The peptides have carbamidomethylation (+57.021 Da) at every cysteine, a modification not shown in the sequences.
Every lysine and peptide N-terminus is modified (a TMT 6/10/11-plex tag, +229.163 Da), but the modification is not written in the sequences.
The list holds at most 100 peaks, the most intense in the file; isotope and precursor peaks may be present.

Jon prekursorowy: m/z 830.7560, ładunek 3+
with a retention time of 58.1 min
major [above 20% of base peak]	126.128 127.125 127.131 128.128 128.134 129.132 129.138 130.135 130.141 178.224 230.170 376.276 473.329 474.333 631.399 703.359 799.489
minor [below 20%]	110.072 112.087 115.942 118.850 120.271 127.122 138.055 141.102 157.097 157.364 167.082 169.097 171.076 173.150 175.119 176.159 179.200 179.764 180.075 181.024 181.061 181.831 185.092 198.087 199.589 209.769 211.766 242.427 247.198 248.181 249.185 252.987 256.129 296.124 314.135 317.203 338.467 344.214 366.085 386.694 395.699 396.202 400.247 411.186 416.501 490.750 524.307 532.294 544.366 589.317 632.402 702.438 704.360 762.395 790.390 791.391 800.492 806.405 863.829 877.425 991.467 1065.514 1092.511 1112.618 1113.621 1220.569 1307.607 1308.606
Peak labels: 376.276 y1 +K; 473.329 y2 +P; 544.366 y3 +A; 631.399 y4 +S; 702.438 y5 +A; 799.489 y6 +P; 400.247 y6^2+; 1112.618 y9 +PSE; 317.203 b1 +S; 532.294 b3 +SQ; 589.317 b4 +G; 703.359 b5 +N; 790.390 b6 +S; 877.425 b7 +S; 991.467 b8 +N; 1092.511 b9 +T; 1220.569 b10 +Q; 1307.607 b11 +S; 762.395 a6; 141.102 AP-CO internal; 157.097 PS-CO internal; 167.082 PS-H2O internal; 169.097 AP internal; 185.092 PS internal; 256.129 SAP internal; 296.124 PSE-H2O internal; 314.135 PSE internal; 411.186 PSEP internal; 230.170 tag ion; 126.128 tag reporter; 127.122 tag reporter; 127.125 tag reporter; 127.131 tag reporter; 128.128 tag reporter; 128.134 tag reporter; 129.132 tag reporter; 129.138 tag reporter; 130.135 tag reporter; 130.141 tag reporter; 474.333 y2 isotope; 632.402 y4 isotope; 704.360 b5 isotope; 791.391 b6 isotope; 800.492 y6 isotope; 1308.606 b11 isotope
Suggested sequence: SSQGNSSNTQSAPSEPASAPK, probability 0.99
Mods: only the fixed ones
Elemental formula: C96[13C]8H170N28[15N]2O40
Calculated mass: 2489.2400 Da
Mass error: +2.5 ppm
Intensity explained: 77%
Bonds covered: 17 of 20
From protein: Protein kinase C binding protein 1 (Zmynd8, Q80Y82)
Position in protein: 1121-1141
Taxon: Mus musculus
Residues whose order the peaks leave open: S2-Q3, P13-E15

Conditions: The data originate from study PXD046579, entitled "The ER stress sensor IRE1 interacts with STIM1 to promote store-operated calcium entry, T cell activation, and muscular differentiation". Sample from Mus musculus. Phosphoproteomic comparison of IRE1 knockout mouse embryonic fibroblasts with knockout cells re-expressing HA-tagged IRE1, grown in 25 mM glucose medium. Biological replicates of both genotypes were TMT-labelled, pooled and analysed in a single multiplexed run after phosphopeptide enrichment. Sample details: strain: mouse embryonic fibroblasts; material: cells; medium: 25 mM glucose medium; extract: Fe-NTA phosphopeptide enrichment; mixed genotypes: IRE1 knockout and IRE1 knockout with IRE1-HA re-expression. Proteins were proteolysed with trypsin. Spectra from Orbitrap Fusion Lumos, fragmentation method HCD.